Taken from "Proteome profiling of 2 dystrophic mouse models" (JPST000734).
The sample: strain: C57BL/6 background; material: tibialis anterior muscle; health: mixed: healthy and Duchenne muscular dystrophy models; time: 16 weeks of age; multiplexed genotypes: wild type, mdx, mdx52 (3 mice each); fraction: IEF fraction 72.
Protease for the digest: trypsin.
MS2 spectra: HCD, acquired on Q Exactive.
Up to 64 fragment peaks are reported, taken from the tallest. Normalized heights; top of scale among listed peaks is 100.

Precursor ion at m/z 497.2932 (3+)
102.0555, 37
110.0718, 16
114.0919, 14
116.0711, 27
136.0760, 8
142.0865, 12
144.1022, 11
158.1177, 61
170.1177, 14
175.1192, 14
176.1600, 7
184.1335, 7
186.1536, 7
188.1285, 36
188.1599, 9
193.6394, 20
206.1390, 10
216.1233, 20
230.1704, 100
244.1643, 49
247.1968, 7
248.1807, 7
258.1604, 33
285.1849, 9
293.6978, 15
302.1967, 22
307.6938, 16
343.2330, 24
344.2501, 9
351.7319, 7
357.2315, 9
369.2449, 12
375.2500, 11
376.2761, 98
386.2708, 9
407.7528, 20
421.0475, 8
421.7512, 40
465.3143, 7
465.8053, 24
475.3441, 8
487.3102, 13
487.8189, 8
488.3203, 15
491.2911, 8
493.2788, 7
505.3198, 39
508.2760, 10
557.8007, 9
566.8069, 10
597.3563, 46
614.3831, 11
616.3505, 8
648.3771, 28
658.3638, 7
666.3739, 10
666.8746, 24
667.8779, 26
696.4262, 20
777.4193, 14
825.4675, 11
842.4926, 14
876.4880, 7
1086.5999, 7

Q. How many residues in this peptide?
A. 8 residues.

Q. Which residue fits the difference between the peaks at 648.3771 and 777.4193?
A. With a residue mass of 129.0426, glutamate (E) matches the gap of 129.0422.

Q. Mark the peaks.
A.
376.2761 → y1
505.3198 → y2
648.3771 → y3
777.4193 → y4
876.4880 → y5
386.2708 → b1
193.6394 → b1²⁺
258.1604 → b2²⁺
614.3831 → b3
307.6938 → b3²⁺
357.2315 → b4²⁺
842.4926 → b5
421.7512 → b5²⁺
493.2788 → b6²⁺
557.8007 → b7²⁺
487.3102 → y2-H2O
597.3563 → b3-NH3
696.4262 → b4-NH3
825.4675 → b5-NH3
491.2911 → precursor-H2O³⁺
102.0555 → immonium E
230.1704 → cleaved tag

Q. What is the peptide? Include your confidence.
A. [TMT6plex]-REVVEE[Methyl]EK[TMT6plex]
Conf.: 0.90